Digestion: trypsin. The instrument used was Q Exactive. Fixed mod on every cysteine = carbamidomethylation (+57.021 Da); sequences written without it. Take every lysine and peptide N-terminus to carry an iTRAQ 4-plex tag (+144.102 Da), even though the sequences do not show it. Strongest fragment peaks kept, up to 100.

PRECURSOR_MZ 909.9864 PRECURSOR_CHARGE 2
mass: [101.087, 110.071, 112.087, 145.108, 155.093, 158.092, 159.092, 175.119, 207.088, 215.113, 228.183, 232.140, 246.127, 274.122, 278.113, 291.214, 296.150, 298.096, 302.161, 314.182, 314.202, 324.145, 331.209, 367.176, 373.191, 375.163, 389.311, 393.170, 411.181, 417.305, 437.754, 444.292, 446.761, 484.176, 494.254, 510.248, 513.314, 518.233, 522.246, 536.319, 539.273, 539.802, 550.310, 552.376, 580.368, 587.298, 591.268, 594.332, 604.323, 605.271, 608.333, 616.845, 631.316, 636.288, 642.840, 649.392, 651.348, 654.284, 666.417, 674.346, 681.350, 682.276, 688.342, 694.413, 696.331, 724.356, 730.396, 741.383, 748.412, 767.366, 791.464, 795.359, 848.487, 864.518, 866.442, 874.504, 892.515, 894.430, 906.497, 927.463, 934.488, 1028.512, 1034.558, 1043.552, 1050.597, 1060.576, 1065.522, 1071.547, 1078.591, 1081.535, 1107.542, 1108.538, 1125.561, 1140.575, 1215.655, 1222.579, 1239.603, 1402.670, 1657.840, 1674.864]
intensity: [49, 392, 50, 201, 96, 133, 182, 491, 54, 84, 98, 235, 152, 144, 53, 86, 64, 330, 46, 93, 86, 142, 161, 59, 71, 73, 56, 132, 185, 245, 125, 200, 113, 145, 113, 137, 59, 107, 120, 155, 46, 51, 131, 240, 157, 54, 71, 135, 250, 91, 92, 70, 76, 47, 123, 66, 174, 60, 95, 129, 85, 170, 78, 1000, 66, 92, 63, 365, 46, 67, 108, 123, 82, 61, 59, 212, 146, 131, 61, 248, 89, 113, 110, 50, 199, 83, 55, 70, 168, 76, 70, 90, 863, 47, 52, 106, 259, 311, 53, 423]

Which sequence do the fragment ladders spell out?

The 2+ precursor at m/z 909.9864 corresponds to a neutral mass of 1817.958 Da.

y series, read from the C-terminus, starting from water plus a proton (19.018):
y1 175.119: +156.101 = R
y2 232.140: +57.021 = G
y3 331.209: +99.069 = V
y4 444.292: +113.083 = L/I
y5 604.323: +160.031 = C(+57.02)
y6 741.383: +137.060 = H
y7 927.463: +186.080 = W
y8 1028.512: +101.049 = T
y9 1125.561: +97.049 = P
y10 1239.603: +114.042 = N
y11 1402.670: +163.067 = Y
Going from the last y ion to the whole peptide (MH+): 416.30 = K(+144.10) with the terminal +144.10

b ions: N-terminus first, starting mass one proton (1.007):
b1 417.305: +416.298 = K(+144.10) with the terminal +144.10
b2 580.368: +163.063 = Y
b3 694.413: +114.045 = N
b4 791.464: +97.051 = P
b5 892.515: +101.051 = T
b6 1078.591: +186.076 = W
b7 1215.655: +137.064 = H

The spectrum is assigned to KYNPTWHCIVGR, calculated mass 1817.960 Da. The mass differences alone cannot distinguish L from I.

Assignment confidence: secure, 99%
Annotation: immonium H at 110.07, immonium R-NH3 at 112.09, intact tag at 145.11, y1-NH3 at 158.09, immonium W at 159.09, y1 at 175.12, y2-NH3 at 215.11, y2 at 232.14, internal CI-CO at 246.13, internal CI at 274.12, internal YN at 278.11, internal WH-CO at 296.15, internal HC at 298.10, y3-NH3 at 314.18, internal WH at 324.15, y3 at 331.21, internal CIV at 373.19, a1 at 389.31, internal HCI at 411.18, b1 at 417.31, y4 at 444.29, internal WHC at 484.18, internal HCIV at 510.25, internal PTWH at 522.25, b6^2 at 539.80, a2 at 552.38, b2 at 580.37, y5-NH3 at 587.30, y5 at 604.32, b7^2 at 608.33, a3 at 666.42, internal PTWHC at 682.28, b8^2 at 688.34, b3 at 694.41, y6-NH3 at 724.36, y6 at 741.38, b4 at 791.46, internal PTWHCI at 795.36, a5 at 864.52, b5-H2O at 874.50, b5 at 892.52, y7 at 927.46, y8 at 1028.51, a6 at 1050.60, b6-H2O at 1060.58, b6 at 1078.59, y9-H2O at 1107.54, y9-NH3 at 1108.54, y9 at 1125.56, b7 at 1215.66, y10-NH3 at 1222.58, y10 at 1239.60, y11 at 1402.67